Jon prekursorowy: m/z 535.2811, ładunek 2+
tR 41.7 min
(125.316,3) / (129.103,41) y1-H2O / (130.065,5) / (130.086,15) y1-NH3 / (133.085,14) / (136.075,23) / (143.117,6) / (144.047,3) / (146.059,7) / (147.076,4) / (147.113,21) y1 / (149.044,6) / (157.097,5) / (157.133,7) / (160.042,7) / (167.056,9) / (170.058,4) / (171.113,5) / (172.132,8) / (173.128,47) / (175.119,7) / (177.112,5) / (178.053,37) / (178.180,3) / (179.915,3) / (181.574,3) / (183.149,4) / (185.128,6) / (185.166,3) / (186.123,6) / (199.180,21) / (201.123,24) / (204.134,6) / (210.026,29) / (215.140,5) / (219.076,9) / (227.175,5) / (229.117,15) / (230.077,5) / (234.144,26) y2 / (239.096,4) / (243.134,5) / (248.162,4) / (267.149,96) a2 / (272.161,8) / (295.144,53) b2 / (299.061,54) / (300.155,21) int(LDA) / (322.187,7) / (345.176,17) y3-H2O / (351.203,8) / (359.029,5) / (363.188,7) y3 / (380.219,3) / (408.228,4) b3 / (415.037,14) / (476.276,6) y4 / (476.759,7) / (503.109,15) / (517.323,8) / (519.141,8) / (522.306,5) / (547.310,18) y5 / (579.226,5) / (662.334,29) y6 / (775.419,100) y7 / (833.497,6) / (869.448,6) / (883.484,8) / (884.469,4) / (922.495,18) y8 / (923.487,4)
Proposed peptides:
1) FFLDAIESK (99%)
Modifications: none; Chemical formula: C51H76N10O15; Calculated mass: 1068.5492 Da; Explained intensity: 46%; Protein: Zinc finger CCCH domain-containing protein 15 homolog (DDB_G0292410, Q54DA5); Position in protein: 175-183; Precursor neutral mass: 1068.548 Da

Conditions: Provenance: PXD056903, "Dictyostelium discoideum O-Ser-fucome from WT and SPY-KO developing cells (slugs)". organism=Dictyostelium discoideum. Experimental condition: strain: AX3; genotype: wild type; treatment: immunoprecipitation with anti-O-Ser-fucose antibody; extract: anti-FOS immunoprecipitate. Protease: trypsin. How were the spectra acquired? On Q Exactive Plus, using HCD.